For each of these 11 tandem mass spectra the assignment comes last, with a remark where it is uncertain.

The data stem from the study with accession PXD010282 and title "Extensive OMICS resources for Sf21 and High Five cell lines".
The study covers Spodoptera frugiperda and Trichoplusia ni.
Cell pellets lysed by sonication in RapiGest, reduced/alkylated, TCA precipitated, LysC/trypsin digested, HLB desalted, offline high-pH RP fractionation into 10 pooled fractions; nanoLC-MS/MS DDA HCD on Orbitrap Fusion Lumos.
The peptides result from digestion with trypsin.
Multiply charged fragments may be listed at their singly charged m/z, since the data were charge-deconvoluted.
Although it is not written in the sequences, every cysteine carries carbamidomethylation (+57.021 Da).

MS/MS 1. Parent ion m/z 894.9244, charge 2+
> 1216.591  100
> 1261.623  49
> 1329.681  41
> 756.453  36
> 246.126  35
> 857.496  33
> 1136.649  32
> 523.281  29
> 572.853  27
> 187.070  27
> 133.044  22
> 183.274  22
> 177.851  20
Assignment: GELCIDEDTPWNVIK [90%]
PTMs: only the fixed ones | Intensity explained: 55% | Neutral mass: 1787.834 Da
Peak assignments: 756.453 [y_6], 857.496 [y_7], 1216.591 [y_10], 1329.681 [y_11], 187.070 [b_2], 133.044 [imm(C(cam))]

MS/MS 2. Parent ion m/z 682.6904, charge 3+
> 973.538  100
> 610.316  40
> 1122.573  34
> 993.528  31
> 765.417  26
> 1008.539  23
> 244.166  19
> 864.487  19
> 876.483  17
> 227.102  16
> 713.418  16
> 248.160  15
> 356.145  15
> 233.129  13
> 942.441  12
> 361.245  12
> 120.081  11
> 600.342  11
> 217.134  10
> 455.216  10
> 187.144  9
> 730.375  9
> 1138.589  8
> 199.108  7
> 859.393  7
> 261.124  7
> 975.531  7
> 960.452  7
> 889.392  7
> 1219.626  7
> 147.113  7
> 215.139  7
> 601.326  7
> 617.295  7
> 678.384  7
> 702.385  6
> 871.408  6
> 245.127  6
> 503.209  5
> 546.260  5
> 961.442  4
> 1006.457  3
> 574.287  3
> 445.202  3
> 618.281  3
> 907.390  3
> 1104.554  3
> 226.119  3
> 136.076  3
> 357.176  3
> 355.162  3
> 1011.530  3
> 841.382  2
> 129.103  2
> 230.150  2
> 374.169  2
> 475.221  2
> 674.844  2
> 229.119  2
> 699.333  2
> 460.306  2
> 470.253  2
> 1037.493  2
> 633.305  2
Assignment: TLSCLQEGALPYLGDALPK [99%]
PTMs: only the fixed ones | Intensity explained: 35% | Neutral mass: 2045.049 Da
Peak assignments: 147.113 [y_1], 244.166 [y_2], 600.342 [y_6], 713.418 [y_7], 876.483 [y_8], 973.538 [y_9], 215.139 [b_2], 960.452 [b_9], 129.103 [y_1-H2O], 871.408 [b_8-H2O], 942.441 [b_9-H2O], 187.144 [a_2], 357.176 [internal-LGDA], 617.295 [internal-PYLGDA], 136.076 [imm(Y)]

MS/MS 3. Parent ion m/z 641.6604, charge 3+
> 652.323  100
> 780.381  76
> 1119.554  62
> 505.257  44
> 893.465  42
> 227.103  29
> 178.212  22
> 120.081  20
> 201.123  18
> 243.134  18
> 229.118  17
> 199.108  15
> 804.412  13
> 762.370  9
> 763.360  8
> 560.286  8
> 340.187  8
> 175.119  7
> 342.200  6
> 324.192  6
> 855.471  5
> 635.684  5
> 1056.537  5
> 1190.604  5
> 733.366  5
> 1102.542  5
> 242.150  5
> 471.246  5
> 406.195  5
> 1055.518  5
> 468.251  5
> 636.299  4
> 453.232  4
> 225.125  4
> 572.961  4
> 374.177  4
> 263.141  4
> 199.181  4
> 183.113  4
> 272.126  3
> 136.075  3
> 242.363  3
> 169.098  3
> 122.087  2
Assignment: EVLEYVAPELQFGCLR [99%]
PTMs: only the fixed ones | Intensity explained: 87% | Neutral mass: 1921.959 Da
Peak assignments: 175.119 [y_1], 505.257 [y_4], 652.323 [y_5], 780.381 [y_6], 893.465 [y_7], 1119.554 [y_9], 560.286 [y_9 2+], 1190.604 [y_10], 229.118 [b_2], 342.200 [b_3], 471.246 [b_4], 733.366 [b_6], 804.412 [b_7], 763.360 [y_6-NH3], 1102.542 [y_9-NH3], 324.192 [b_3-H2O], 453.232 [b_4-H2O], 201.123 [a_2], 169.098 [internal-AP], 199.108 [internal-PE-CO], 225.125 [internal-LE-H2O], 227.103 [internal-PE], 242.150 [internal-LQ], 243.134 [internal-LE], 263.141 [internal-YV], 340.187 [internal-PEL], 406.195 [internal-LEY], 120.081 [imm(F)], 136.075 [imm(Y)]

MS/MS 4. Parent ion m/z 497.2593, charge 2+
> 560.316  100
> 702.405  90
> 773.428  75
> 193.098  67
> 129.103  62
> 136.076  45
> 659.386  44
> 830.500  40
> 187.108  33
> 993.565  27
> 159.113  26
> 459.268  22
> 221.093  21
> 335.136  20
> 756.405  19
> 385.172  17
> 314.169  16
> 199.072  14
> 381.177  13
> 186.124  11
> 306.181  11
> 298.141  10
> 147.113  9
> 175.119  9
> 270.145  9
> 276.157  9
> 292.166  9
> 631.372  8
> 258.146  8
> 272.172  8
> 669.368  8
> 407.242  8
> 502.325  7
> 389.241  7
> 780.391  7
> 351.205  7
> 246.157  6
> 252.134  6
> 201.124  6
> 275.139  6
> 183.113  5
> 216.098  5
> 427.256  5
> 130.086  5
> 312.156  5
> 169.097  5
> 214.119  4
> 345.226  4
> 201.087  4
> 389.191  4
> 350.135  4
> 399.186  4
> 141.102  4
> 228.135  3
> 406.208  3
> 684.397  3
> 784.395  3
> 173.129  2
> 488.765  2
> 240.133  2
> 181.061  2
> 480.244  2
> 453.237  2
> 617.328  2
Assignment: GYNVTNVAR [99%]
PTMs: none | Intensity explained: 46% | Neutral mass: 992.504 Da
Peak assignments: 175.119 [y_1], 246.157 [y_2], 345.226 [y_3], 459.268 [y_4], 560.316 [y_5], 659.386 [y_6], 773.428 [y_7], 221.093 [b_2], 335.136 [b_3], 756.405 [y_7-NH3], 193.098 [a_2], 173.129 [internal-VT-CO], 183.113 [internal-VT-H2O], 186.124 [internal-NV-CO], 201.124 [internal-VT], 214.119 [internal-NV], 216.098 [internal-TN], 136.076 [imm(Y)]

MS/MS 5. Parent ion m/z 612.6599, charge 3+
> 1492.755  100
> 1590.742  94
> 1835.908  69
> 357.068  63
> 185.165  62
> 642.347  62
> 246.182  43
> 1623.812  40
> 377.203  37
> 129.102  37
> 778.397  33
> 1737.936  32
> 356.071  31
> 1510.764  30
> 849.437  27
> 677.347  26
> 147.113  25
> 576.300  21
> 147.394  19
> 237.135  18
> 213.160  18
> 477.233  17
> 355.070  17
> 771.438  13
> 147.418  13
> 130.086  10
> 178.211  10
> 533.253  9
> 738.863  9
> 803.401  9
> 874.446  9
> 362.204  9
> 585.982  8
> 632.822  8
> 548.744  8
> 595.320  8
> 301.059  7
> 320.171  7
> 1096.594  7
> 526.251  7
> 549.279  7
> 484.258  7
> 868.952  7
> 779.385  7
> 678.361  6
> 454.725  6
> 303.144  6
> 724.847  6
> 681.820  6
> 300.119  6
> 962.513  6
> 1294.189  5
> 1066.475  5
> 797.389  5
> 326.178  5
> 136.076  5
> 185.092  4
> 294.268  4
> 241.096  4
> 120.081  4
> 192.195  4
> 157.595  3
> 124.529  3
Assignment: VIDTTKDTLATTVDNTK [99%]
PTMs: none | Intensity explained: 30% | Neutral mass: 1834.958 Da
Peak assignments: 147.113 [y_1], 362.204 [y_3], 477.233 [y_4], 576.300 [y_5], 677.347 [y_6], 778.397 [y_7], 849.437 [y_8], 962.513 [y_9], 1623.812 [y_15], 868.952 [y_16 2+], 213.160 [b_2], 874.446 [b_8], 129.102 [y_1-H2O], 130.086 [y_1-NH3], 803.401 [y_15-H2O 2+], 185.165 [a_2]

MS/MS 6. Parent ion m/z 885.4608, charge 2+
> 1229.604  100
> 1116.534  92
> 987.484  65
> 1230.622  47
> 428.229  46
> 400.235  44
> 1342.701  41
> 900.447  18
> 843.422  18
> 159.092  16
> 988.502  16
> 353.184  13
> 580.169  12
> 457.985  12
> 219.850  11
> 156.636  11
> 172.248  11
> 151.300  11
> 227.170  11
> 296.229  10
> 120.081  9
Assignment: LAGWIIESGGPLENASR [90%]
PTMs: none | Intensity explained: 72% | Neutral mass: 1768.907 Da
Peak assignments: 843.422 [y_8], 900.447 [y_9], 987.484 [y_10], 1116.534 [y_11], 1229.604 [y_12], 1342.701 [y_13], 428.229 [b_4], 400.235 [a_4], 159.092 [imm(W)]

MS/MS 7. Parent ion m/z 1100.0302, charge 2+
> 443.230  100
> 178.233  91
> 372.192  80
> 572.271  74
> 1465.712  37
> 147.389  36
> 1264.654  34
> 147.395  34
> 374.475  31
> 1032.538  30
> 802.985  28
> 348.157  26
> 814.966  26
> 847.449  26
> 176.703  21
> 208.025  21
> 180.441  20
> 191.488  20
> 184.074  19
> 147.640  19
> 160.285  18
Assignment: [Gln->pyro-Glu]-QIFAEYEAMTGKDIEETIK [90%]
PTMs: cyclisation to pyroglutamate on the N-terminus | Intensity explained: 47% | Neutral mass: 2198.046 Da
Peak assignments: 847.449 [y_7], 1032.538 [y_9], 1264.654 [y_11], 372.192 [b_3], 443.230 [b_4], 572.271 [b_5], 348.157 [internal-FAE]

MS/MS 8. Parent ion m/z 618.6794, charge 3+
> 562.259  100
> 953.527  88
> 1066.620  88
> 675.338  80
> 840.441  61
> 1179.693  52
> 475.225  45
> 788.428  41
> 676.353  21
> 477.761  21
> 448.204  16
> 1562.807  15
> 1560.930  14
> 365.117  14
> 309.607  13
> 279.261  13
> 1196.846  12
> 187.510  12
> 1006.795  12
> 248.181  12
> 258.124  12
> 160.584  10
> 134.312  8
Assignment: RPVWVSDLLLLSGEGGR [90%]
PTMs: none | Intensity explained: 73% | Neutral mass: 1853.016 Da
Peak assignments: 475.225 [y_5], 562.259 [y_6], 675.338 [y_7], 788.428 [y_8], 840.441 [b_7], 953.527 [b_8], 1066.620 [b_9], 1179.693 [b_10]

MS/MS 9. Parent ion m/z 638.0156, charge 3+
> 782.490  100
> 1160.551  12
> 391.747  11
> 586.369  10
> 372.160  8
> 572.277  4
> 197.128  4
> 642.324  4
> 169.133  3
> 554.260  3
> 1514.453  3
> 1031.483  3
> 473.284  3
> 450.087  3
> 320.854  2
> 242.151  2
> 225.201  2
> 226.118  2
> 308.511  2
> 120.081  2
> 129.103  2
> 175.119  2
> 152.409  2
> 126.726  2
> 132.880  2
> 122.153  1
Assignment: ELM[Oxidation]TVQQNAVPVLLQGR [90%]
PTMs: oxidation on M3 | Intensity explained: 77% | Neutral mass: 1911.025 Da
Peak assignments: 175.119 [y_1], 473.284 [y_4], 586.369 [y_5], 782.490 [y_7], 391.747 [y_7 2+], 1031.483 [b_9], 372.160 [b_3-H2O], 572.277 [b_5-H2O], 169.133 [internal-VP-CO], 197.128 [internal-VP], 242.151 [internal-LQ]

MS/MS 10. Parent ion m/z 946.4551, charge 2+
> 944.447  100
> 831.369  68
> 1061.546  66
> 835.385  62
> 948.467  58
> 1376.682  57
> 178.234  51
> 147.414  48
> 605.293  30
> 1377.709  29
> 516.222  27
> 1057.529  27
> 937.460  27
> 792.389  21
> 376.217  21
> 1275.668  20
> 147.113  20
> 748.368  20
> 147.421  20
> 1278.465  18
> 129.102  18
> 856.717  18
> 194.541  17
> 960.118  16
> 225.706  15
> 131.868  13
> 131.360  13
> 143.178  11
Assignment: FGSSHTDVIITENDGTAK [90%]
PTMs: none | Intensity explained: 71% | Neutral mass: 1890.896 Da
Peak assignments: 147.113 [y_1], 376.217 [y_4], 605.293 [y_6], 835.385 [y_8], 948.467 [y_9], 1061.546 [y_10], 1275.668 [y_12], 1376.682 [y_13], 516.222 [b_5], 831.369 [b_8], 944.447 [b_9], 1057.529 [b_10], 129.102 [y_1-H2O], 748.368 [y_14-H2O 2+], 792.389 [y_15-NH3 2+], 937.460 [prec-H2O 2+]

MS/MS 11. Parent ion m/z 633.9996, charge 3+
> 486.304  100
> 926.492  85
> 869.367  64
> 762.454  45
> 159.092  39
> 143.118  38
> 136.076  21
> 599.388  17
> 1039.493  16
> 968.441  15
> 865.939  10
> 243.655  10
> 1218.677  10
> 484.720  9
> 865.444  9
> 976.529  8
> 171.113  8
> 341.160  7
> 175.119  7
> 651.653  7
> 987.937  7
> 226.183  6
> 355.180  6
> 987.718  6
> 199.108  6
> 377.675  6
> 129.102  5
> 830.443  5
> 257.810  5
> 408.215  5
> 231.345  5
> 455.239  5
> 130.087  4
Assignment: AVPMHM[Oxidation]LQDVYIPLTR [55%] / AVPM[Oxidation]HMLQDVYIPLTR [35%]
Neutral mass: 1898.977 Da
Peak assignments for the first candidate: 175.119 [y_1], 486.304 [y_4], 243.655 [y_4 2+], 599.388 [y_5], 762.454 [y_6], 865.444 [y_14 2+], 171.113 [b_2], 143.118 [a_2], 136.076 [imm(Y)], 865.939 [y_14 2+ 13C]